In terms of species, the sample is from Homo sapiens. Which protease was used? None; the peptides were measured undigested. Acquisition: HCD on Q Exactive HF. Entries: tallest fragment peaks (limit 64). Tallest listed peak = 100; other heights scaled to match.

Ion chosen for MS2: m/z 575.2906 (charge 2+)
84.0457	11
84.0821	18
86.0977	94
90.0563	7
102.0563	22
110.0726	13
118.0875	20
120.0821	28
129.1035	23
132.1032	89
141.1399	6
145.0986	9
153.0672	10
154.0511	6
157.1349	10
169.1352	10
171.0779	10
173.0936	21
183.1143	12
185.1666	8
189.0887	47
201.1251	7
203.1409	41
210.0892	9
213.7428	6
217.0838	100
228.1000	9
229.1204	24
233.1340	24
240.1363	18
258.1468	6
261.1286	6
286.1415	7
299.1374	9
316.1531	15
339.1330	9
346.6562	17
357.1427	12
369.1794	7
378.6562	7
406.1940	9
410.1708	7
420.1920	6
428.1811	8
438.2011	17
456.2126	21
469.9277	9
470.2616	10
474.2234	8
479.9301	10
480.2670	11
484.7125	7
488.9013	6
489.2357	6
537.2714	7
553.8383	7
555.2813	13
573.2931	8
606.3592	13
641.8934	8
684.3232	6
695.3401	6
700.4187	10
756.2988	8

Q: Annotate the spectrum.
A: 84.0457 [immonium E-H2O] | 86.0977 [immonium L/I] | 102.0563 [immonium E] | 132.1032 [y1] | 145.0986 [internal-TA-CO] | 173.0936 [internal-TA] | 183.1143 [internal-TV-H2O] | 189.0887 [a2] | 201.1251 [internal-TV] | 203.1409 [y2] | 217.0838 [b2] | 229.1204 [internal-EV] | 240.1363 [internal-VGT-H2O] | 258.1468 [internal-VGT] | 286.1415 [internal-EVG] | 316.1531 [b3] | 456.2126 [b5-H2O] | 474.2234 [b5] | 555.2813 [b6-H2O] | 573.2931 [b6] | 684.3232 [b7-H2O]

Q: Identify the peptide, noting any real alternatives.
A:
1. SEVGTVEGSTAL, secure, 99%